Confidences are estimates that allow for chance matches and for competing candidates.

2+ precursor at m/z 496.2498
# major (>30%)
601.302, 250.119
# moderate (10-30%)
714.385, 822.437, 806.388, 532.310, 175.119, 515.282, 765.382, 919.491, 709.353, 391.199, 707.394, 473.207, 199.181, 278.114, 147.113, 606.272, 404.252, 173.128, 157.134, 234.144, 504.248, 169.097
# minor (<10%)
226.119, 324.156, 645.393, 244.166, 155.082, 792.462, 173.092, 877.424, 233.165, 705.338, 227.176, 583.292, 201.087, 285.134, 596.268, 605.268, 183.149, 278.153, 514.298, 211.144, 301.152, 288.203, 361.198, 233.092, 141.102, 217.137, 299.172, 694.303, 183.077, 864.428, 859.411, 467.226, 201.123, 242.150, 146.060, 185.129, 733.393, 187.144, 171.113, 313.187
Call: NYLPPEMK - very high
PTMs: none; Elemental formula: C45H70N10O13S; Monoisotopic mass: 990.4845 Da; Explained intensity: 36%; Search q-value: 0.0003; Precursor neutral mass: 990.485 Da
Peak identities:
ion	m/z
y1+	147.113
a2+	250.119
b2+	278.114
y2+	278.153
y5++	301.152
int(PPE)	324.156
b3+	391.199
y4+	504.248
y5-H2O+	583.292
y5+	601.302
y6+	714.385

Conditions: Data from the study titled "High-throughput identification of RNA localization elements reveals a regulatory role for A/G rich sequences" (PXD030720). Origin (species): Mus musculus. Experimental condition: material: RNA pull-down eluate from differentiated neuronal cell lysate; extract: desthiobiotinylated RNA affinity purification. Digestion of the proteins employed trypsin. Spectrometer: Q Exactive HF. Peaks come from MaxQuant's processed lists, in which most multiply charged fragments are given as 1+.